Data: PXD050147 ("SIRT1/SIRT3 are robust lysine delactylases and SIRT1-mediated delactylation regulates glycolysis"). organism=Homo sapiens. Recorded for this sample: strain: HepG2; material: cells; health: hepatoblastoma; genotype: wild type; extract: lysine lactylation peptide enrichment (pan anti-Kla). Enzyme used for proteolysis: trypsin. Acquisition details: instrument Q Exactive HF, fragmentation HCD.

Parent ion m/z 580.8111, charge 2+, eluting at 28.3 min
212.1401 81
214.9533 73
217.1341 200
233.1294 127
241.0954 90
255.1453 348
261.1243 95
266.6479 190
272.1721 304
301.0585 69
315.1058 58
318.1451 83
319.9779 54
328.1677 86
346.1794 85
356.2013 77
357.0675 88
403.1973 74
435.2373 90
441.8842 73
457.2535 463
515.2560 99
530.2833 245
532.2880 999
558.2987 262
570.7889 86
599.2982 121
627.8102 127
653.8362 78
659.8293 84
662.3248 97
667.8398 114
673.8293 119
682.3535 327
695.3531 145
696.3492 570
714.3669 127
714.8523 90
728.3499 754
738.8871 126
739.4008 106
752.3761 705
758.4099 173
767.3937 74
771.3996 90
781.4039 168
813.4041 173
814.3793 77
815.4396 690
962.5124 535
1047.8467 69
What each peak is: [(328.1677, "b(3)-H2O+"), (346.1794, "b(3)+"), (403.1973, "b(4)+"), (457.2535, "y(4)+"), (530.2833, "y(9)++"), (558.2987, "y(5)+"), (758.4099, "y(6)+"), (815.4396, "y(7)+"), (962.5124, "y(8)+")]
Likeliest peptide: TPFGK(+72.02)TPGQR (confidence 0.90)
Mods: lactylation on K5; Elemental formula: C51H81N15O16; Calculated mass: 1159.5986 Da; Precursor mass error: +7.8 ppm; Matched intensity: 26%; Observed mass: 1159.608 Da; Residues whose order the peaks leave open: P7-R10